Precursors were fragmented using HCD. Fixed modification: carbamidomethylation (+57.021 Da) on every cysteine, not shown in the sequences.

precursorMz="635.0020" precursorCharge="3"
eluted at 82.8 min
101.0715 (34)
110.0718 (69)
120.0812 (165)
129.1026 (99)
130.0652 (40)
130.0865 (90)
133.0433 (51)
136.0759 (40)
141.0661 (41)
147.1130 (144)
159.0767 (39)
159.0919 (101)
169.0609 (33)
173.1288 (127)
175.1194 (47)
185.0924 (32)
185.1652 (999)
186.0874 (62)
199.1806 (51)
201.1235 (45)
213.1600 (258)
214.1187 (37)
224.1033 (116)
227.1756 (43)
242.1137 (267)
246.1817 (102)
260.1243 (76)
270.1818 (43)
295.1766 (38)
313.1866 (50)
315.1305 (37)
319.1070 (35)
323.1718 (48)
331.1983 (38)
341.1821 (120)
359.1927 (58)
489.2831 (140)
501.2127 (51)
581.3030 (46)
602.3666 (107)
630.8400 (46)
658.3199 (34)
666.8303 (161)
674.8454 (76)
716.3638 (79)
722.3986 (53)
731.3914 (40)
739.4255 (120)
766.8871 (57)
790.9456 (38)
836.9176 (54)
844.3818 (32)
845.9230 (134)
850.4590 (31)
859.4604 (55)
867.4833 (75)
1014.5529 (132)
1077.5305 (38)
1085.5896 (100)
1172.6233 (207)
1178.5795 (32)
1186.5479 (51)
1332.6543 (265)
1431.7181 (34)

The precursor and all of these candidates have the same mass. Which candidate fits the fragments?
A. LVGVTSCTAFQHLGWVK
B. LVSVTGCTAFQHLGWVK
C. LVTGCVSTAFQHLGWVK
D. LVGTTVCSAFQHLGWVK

The answer is LVGTTVCSAFQHLGWVK, option D. Ion matches (b and y): 11 for A, 10 for B, 11 for C and 17 for D.

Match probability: 99%
Explained peaks: 101.0715: imm. Q, 110.0718: imm. H, 120.0812: imm. F, 129.1026: y1-H2O+, 130.0865: y1-NH3+, 133.0433: imm. C(cam), 141.0661: GT-H2O internal, 147.1130: y1+, 159.0767: GT internal, 159.0919: imm. W, 173.1288: TV-CO internal, 185.1652: a2+, 201.1235: TV internal, 213.1600: b2+, 242.1137: GTT-H2O internal, 246.1817: y2+, 260.1243: GTT internal, 270.1818: b3+, 319.1070: CSA internal, 359.1927: VGTT internal, 489.2831: y4+, 602.3666: y5+, 658.3199: y11-NH3++, 666.8303: y11++, 716.3638: y12++, 722.3986: y6-NH3+, 739.4255: y6+, 766.8871: y13++, 836.9176: y15-H2O++, 845.9230: y15++, 850.4590: y7-NH3+, 867.4833: y7+, 1014.5529: y8+, 1085.5896: y9+, 1172.6233: y10+, 1332.6543: y11+, 1431.7181: y12+